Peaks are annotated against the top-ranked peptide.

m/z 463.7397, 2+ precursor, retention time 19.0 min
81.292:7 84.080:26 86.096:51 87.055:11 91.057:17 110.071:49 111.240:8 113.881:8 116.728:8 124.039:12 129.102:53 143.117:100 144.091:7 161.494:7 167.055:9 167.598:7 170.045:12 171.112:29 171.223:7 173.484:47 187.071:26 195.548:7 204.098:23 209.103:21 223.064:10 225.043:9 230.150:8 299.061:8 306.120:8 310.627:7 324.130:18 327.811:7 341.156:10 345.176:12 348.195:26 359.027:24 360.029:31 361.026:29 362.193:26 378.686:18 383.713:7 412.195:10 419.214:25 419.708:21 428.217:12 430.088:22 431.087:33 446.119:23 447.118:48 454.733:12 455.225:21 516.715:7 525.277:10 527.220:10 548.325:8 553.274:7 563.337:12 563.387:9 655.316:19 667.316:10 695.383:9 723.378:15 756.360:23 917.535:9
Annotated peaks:
  204.098 y(2) +NA
  341.156 y(3) +H
  412.195 y(4) +A
  527.220 y(5) +D
  655.316 y(6) +K
  756.360 y(7) +T
  378.686 y(7)^2+
  171.112 b(2) +GL
  723.378 b(7)
  362.193 b(7)^2+
  419.214 b(8)^2+ +N
  187.071 y(2)-17
  324.130 y(3)-17
  143.117 a(2)
  695.383 a(7)
  454.733 precursor-18^2+
  455.225 precursor-17^2+
  209.103 AH internal
  230.150 TK internal
  345.176 TKD internal
  84.080 K-17 immonium
  86.096 L/I immonium
  87.055 N immonium
  110.071 H immonium
Sequences that fit:
1. GLTKDAHNA	near certain
Mods: none | Elemental formula: C38H63N13O14 | Calculated monoisotopic mass: 925.4617 Da | Precursor error: +3.3 ppm | Bonds covered: 7 of 8

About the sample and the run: Organism of origin: Homo sapiens. Sample details: run type: fraction series; strain: SK-N-MC expressing HLA-A*02:01; material: cells; health: Ewing sarcoma; treatment: interferon gamma; dose: 100 IU/mL; time: 24 h; extract: HLA class I peptides (bb7.2 immunoprecipitation); fraction: 6. Digestion enzyme: none used. How were the spectra acquired? On Orbitrap Fusion, using HCD.